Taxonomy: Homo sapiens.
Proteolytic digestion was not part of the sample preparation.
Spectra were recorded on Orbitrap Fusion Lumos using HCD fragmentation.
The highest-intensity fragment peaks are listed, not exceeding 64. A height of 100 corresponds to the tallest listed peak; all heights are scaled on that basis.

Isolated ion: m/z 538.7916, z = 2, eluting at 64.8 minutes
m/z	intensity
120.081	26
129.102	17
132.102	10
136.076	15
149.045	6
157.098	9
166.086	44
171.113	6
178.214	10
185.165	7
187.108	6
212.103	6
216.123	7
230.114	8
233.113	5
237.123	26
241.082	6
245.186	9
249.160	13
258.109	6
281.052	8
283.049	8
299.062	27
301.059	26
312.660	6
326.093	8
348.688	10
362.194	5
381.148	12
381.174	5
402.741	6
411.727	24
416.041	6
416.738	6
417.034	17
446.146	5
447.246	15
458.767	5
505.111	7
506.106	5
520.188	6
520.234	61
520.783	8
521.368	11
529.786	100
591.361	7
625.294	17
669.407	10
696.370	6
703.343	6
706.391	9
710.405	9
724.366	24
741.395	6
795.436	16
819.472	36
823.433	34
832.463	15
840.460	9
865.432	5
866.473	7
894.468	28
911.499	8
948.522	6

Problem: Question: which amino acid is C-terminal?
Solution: Phenylalanine [F].

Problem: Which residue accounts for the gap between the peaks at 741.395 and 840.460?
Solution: With a residue mass of 99.068, valine (V) matches the gap of 99.065.

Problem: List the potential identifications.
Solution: QELDRVVAF (0.99)

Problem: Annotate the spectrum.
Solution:
120.081: immonium F
166.086: y1
171.113: internal VA
230.114: a2
237.123: y2
241.082: b2-NH3
258.109: b2
312.660: b5-H2O²⁺
362.194: b6-H2O²⁺
411.727: b7-H2O²⁺
447.246: b8-H2O²⁺
529.786: p-H2O²⁺
591.361: y5
625.294: b5-NH3
706.391: y6
724.366: b6-NH3
741.395: b6
819.472: y7
823.433: b7-NH3
840.460: b7
894.468: b8-NH3
911.499: b8
948.522: y8

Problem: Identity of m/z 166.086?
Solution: It is y1 at m/z 166.086: the last residue (F), charge 1+.

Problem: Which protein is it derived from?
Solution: N-acylglucosamine 2-epimerase (RENBP, P51606), residues 27 to 35.

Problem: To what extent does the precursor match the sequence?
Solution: The m/z should be 538.7904 in theory, so the error is +2.3 ppm.